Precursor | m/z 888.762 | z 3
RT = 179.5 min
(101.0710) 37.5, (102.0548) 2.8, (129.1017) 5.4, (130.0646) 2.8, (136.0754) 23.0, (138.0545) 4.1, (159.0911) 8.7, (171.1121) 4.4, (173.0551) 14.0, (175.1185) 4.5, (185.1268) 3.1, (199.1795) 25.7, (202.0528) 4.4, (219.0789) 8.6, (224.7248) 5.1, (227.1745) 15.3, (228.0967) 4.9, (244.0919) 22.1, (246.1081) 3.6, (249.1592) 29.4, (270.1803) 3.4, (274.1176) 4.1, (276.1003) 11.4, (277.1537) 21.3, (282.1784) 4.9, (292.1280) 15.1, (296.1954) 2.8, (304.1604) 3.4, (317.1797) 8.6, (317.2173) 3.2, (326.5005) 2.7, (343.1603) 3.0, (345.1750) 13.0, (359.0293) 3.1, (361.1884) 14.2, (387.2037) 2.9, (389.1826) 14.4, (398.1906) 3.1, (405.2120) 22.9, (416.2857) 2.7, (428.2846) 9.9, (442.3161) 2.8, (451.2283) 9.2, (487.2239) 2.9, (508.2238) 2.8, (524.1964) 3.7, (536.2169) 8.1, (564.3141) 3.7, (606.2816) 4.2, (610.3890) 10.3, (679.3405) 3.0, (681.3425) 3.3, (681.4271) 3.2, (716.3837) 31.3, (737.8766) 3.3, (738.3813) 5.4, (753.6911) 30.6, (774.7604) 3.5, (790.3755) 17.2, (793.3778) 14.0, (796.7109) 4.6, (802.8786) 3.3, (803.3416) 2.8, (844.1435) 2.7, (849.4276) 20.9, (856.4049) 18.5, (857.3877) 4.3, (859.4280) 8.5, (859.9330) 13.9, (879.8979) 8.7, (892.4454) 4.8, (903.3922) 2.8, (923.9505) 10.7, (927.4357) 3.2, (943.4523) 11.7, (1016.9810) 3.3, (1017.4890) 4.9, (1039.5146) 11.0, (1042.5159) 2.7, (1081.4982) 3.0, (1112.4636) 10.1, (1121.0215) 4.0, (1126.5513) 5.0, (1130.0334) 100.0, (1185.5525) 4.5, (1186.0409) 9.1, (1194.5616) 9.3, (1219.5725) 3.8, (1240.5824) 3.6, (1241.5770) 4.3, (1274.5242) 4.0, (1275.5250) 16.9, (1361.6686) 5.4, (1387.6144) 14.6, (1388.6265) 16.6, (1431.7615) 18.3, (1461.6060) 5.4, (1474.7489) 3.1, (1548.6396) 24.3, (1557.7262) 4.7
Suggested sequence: IYQPEGEEGWLYGVVSHQDSITR selected as M+1 [good, 90%]
Modified residues: none | Formula: C119H175N31O39 | Matched intensity: 42% | Protein match: Lysine-specific demethylase 3B (KDM3B, Q7LBC6) | Position in protein: 205-227 | Taxon: Homo sapiens
Marked peaks: 1130.0334 = y20²⁺, 101.0710 = immonium Q, 753.6911 = y20³⁺, 249.1592 = a2, 136.0754 = immonium Y, 405.2120 = b3, 277.1537 = b2, 856.4049 = y7, 859.9330 = y15²⁺ M+1, 943.4523 = y8, 923.9505 = y16²⁺, 1194.5616 = b21²⁺, 1186.0409 = b21-NH3²⁺, 159.0911 = immonium W, 859.4280 = y15²⁺, 1361.6686 = y12, 738.3813 = y13²⁺ M+1, 1017.4890 = y18²⁺ M+1, 1185.5525 = b21-H2O²⁺, 175.1185 = y1, 1121.0215 = y20-H2O²⁺, 681.3425 = y12²⁺, 737.8766 = y13²⁺, 1016.9810 = y18²⁺, 1474.7489 = y13, 1081.4982 = y19²⁺, 387.2037 = b3-H2O, 102.0548 = immonium E, 1042.5159 = y9

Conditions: Sample organism: Homo sapiens. The peptides come from proteins digested with trypsin. The method of fragmentation was HCD.